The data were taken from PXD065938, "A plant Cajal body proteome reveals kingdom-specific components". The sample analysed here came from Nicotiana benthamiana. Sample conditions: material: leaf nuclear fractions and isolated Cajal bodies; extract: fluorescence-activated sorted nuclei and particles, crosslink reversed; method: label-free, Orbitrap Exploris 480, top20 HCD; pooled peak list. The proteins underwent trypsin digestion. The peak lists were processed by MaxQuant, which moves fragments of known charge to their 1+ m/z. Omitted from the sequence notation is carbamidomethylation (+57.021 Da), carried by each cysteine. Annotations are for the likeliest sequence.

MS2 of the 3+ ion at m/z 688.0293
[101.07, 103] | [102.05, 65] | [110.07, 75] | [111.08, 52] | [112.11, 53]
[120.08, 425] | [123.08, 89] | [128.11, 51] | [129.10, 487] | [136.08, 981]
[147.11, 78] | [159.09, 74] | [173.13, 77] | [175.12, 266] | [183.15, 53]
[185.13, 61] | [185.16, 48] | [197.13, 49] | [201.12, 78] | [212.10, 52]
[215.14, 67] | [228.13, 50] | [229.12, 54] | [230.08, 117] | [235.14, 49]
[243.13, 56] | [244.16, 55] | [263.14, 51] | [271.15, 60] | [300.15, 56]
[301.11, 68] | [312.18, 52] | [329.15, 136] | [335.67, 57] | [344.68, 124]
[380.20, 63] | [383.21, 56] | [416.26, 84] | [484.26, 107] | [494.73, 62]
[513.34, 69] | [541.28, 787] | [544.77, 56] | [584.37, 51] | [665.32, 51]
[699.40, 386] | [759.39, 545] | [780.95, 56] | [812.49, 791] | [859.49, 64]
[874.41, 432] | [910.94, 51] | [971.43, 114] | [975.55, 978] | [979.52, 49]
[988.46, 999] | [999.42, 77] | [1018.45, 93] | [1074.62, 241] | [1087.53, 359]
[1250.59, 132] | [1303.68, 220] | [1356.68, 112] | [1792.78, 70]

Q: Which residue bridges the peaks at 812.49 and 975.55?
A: The residue matching the gap of 163.06 is tyrosine (Y), residue mass 163.06.

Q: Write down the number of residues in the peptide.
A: Its length is 19 residues.

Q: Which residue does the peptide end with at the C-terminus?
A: Arginine, R.

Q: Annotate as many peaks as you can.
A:
y1 +R 175.12
y2 +H 312.18
y3 +A 383.21
y4 +T 484.26
y5 +G 541.28
y5²⁺ 271.15
y6²⁺ +F 344.68
y7 +A 759.39
y7²⁺ 380.20
y8 +D 874.41
y9 +N 988.46
y9²⁺ 494.73
y10 +V 1087.53
y11 +Y 1250.59
y17²⁺ 910.94
b5 513.34
b6 +A 584.37
b7 +D 699.40
b8 +L 812.49
b9 +Y 975.55
b10 +V 1074.62
b12 +ND 1303.68
y6-H2O²⁺ 335.67
y9-NH3 971.43
int(SL-CO) 173.13
int(LA) 185.13
int(SL) 201.12
int(DL) 229.12
int(ND) 230.08
int(YV-CO) 235.14
int(YV) 263.14
int(LAD) 300.15
int(NDA) 301.11
int(VND) 329.15
imm. H 110.07
imm. F 120.08
imm. Y 136.08

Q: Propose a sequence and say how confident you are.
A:
#1 KLASLADLYVNDAFGTAHR (99%)

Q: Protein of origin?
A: Phosphoglycerate kinase, chloroplastic (Q42961, Nicotiana tabacum), residues 211 to 229 (not unique: other genes encoding it, 8).